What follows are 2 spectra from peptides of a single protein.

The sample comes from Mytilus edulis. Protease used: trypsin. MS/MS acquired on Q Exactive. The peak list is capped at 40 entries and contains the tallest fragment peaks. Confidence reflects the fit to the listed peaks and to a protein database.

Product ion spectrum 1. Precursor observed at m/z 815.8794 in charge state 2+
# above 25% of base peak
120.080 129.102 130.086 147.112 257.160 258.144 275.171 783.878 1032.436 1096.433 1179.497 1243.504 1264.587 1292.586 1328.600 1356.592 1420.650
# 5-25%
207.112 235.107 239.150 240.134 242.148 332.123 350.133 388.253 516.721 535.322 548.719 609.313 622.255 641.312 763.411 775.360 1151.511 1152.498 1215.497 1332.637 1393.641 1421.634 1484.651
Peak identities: 147.112 is y(1) +K | 275.171 is y(2) +Q | 388.253 is y(3) +I | 535.322 is y(4) +F | 641.312 is y(10)^2+ | 235.107 is b(2) +FS | 350.133 is b(3) +D | 1096.433 is b(9) | 548.719 is b(9)^2+ | 1243.504 is b(10) +F | 622.255 is b(10)^2+ | 1356.592 is b(11) +I | 1484.651 is b(12) +Q | 129.102 is y(1)-H2O | 130.086 is y(1)-NH3 | 257.160 is y(2)-H2O | 258.144 is y(2)-NH3 | 1264.587 is y(10)-NH3 | 609.313 is y(10)-CH4SO^2+ | 332.123 is b(3)-H2O | 1032.436 is b(9)-CH4SO | 1179.497 is b(10)-CH4SO | 1292.586 is b(11)-CH4SO | 1420.650 is b(12)-CH4SO | 207.112 is a(2) | 783.878 is precursor-CH4SO^2+ | 242.148 is int IQ | 120.080 is imm. F
Candidate: FSDAM[Oxidation]DRQEFIQK, 0.99

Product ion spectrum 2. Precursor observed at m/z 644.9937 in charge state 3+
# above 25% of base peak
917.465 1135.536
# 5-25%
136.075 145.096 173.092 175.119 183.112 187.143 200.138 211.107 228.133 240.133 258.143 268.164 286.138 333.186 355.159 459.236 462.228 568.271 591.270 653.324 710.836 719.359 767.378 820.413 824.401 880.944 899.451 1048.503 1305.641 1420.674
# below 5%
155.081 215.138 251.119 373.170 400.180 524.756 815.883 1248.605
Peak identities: 175.119 is y(1) +R | 333.186 is y(3) +GT | 462.228 is y(4) +E | 591.270 is y(5) +E | 719.359 is y(6) +K | 820.413 is y(7) +T | 917.465 is y(8) +P | 459.236 is y(8)^2+ | 1048.503 is y(9) +M | 524.756 is y(9)^2+ | 1135.536 is y(10) +S | 568.271 is y(10)^2+ | 1305.641 is y(12) +GI | 653.324 is y(12)^2+ | 1420.674 is y(13) +D | 710.836 is y(13)^2+ | 767.378 is y(14)^2+ +L | 824.401 is y(15)^2+ +N | 880.944 is y(16)^2+ +L | 173.092 is b(2) +AT | 899.451 is y(8)-H2O | 815.883 is y(15)-NH3^2+ | 155.081 is b(2)-H2O | 268.164 is b(3)-H2O | 145.096 is a(2) | 187.143 is int TL-CO | 200.138 is int LN-CO | 215.138 is int TL | 228.133 is int LN | 240.133 is int KE-H2O | 258.143 is int KE | 286.138 is int LDG | 373.170 is int DGIS | 400.180 is int NLDG
Candidate: ATLNLDGISMPTKEEGTR, 0.99

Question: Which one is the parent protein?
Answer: DUOX (MEDL_49121, A0A8S3TS27).

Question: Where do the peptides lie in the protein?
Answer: FSDAMDRQEFIQK (242-254), ATLNLDGISMPTKEEGTR (462-479).

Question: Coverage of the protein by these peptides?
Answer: That is 31 of 1052 residues, so 3%.